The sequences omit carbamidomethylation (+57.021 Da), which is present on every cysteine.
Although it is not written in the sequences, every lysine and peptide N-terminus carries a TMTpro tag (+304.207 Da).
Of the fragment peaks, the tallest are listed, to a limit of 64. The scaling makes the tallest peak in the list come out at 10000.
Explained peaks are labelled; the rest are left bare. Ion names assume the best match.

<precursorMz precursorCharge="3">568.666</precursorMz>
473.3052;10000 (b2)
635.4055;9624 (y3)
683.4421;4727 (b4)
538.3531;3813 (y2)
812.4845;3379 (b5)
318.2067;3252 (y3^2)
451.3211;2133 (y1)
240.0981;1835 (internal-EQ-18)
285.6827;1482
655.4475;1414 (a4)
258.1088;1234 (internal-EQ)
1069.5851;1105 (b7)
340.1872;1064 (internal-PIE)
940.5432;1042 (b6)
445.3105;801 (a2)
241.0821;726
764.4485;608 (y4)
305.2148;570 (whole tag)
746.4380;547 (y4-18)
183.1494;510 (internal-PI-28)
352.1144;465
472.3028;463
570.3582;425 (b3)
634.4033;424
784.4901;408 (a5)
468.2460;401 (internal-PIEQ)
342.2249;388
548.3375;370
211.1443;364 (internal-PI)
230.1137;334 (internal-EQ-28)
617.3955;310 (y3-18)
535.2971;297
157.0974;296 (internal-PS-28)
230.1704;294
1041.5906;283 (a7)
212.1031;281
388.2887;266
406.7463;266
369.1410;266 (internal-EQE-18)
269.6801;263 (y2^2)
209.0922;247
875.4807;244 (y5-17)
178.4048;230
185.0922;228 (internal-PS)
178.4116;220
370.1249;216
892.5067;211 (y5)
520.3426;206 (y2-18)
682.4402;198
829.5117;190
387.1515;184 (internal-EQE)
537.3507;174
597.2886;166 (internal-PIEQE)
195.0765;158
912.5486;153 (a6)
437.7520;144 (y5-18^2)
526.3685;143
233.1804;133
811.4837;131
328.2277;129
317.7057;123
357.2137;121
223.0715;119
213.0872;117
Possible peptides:
1. PAPIEQEPSK (prob. 99%)
Modified residues: only the fixed ones
Explained intensity: 86%
Bond coverage: 8 of 9
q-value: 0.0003
Source protein: Serine--tRNA ligase, cytoplasmic (SARS1, P49591)
Protein positions: 473-482
Residues the ladder does not order: P1-A2

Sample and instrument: Taxonomy: Homo sapiens. Experimental condition: strain: HCT116; material: cell lysate; extract: soluble fraction after 48-58 °C heat gradient; multiplexed treatments: water control, O-acetyl-ADP-ribose, ADP-ribose, nicotinamide, NAD, AMP (1 mM each). The sample was digested using trypsin. How were the spectra acquired? On Orbitrap Fusion Lumos, using HCD.